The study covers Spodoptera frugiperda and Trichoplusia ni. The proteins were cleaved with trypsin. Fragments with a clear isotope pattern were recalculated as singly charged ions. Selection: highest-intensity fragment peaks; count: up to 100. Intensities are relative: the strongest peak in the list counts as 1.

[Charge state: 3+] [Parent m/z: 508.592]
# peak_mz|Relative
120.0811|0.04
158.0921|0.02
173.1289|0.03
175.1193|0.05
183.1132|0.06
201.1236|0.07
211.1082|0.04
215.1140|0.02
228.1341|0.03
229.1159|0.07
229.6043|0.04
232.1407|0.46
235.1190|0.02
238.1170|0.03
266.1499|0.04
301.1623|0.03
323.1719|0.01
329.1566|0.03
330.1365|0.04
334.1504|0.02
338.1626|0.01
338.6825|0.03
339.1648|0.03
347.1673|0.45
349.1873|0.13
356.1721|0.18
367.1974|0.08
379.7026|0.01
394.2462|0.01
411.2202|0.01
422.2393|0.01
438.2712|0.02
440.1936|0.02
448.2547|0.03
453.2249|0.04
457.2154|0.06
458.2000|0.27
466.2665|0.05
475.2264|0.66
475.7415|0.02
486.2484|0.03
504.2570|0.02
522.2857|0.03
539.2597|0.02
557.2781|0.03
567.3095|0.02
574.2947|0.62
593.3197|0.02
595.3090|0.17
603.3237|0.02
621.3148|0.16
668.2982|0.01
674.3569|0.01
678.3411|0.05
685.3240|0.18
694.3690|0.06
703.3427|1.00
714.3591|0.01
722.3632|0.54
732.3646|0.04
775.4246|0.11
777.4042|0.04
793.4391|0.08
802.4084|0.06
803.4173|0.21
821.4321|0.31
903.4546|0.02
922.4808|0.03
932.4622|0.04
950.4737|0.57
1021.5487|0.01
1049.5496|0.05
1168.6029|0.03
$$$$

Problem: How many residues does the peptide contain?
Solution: It contains 14 residues.

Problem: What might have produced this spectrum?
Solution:
#1 FAHPPATVEVQN[+0.9840]GR [99%]

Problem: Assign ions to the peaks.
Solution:
m/z 120.0811: immonium F
m/z 158.0921: y1-NH3
m/z 173.1289: internal-TV-CO
m/z 175.1193: y1
m/z 183.1132: internal-TV-H2O
m/z 201.1236: internal-TV
m/z 215.1140: y2-NH3
m/z 228.1341: internal-VQ
m/z 229.6043: y4-NH3²⁺
m/z 232.1407: y2
m/z 235.1190: internal-HP
m/z 238.1170: y4²⁺
m/z 266.1499: internal-PPA
m/z 329.1566: y3-H2O
m/z 338.1626: b3-H2O
m/z 347.1673: y3
m/z 356.1721: b3
m/z 367.1974: internal-PPAT
m/z 411.2202: b8²⁺
m/z 453.2249: b4
m/z 457.2154: y4-H2O
m/z 458.2000: y4-NH3
m/z 466.2665: internal-PPATV
m/z 475.2264: y4
m/z 475.7415: b9²⁺
m/z 574.2947: y5
m/z 593.3197: a6
m/z 595.3090: internal-PPATVE
m/z 621.3148: b6
m/z 685.3240: y6-H2O
m/z 694.3690: a7
m/z 703.3427: y6
m/z 722.3632: b7
m/z 793.4391: a8
m/z 802.4084: y7
m/z 803.4173: b8-H2O
m/z 821.4321: b8
m/z 903.4546: y8
m/z 922.4808: a9
m/z 932.4622: b9-H2O
m/z 950.4737: b9
m/z 1021.5487: a10
m/z 1049.5496: b10
m/z 1168.6029: y11